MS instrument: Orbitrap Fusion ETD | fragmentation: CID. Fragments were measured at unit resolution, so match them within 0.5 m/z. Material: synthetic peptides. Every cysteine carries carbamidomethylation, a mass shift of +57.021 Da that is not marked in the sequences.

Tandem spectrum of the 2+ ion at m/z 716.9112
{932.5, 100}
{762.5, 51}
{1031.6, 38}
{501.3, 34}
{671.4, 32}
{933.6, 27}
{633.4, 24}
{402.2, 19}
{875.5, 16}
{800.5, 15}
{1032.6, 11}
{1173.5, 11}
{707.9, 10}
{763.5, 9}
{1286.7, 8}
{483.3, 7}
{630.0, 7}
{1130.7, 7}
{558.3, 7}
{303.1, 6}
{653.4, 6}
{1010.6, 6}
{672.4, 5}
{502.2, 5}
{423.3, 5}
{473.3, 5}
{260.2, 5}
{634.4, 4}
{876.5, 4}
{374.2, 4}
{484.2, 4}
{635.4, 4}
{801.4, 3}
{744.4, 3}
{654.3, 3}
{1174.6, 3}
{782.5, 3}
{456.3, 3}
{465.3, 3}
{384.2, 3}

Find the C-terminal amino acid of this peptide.
K, that is, lysine.

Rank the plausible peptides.
1. SSQVVGIEPLYIK, 99%

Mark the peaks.
260.2 → y_2
303.1 → b_3
374.2 → a_4
384.2 → b_4-H2O
402.2 → b_4
423.3 → y_3
473.3 → a_5
483.3 → b_5-H2O
501.3 → b_5
502.2 → b_5 13C
558.3 → b_6
630.0 → y_11^2+
633.4 → y_5
634.4 → y_5 13C
653.4 → b_7-H2O
671.4 → b_7
672.4 → b_7 13C
707.9 → p-H2O^2+
744.4 → y_6-H2O
762.5 → y_6
763.5 → y_6 13C
782.5 → b_8-H2O
800.5 → b_8
801.4 → b_8 13C
875.5 → y_7
876.5 → y_7 13C
932.5 → y_8
933.6 → y_8 13C
1010.6 → b_10
1031.6 → y_9
1032.6 → y_9 13C
1130.7 → y_10
1173.5 → b_11
1174.6 → b_11 13C
1286.7 → b_12

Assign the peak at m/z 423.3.
The peak at m/z 423.3 is y_3: the last 3 residues (YIK), charge 1+.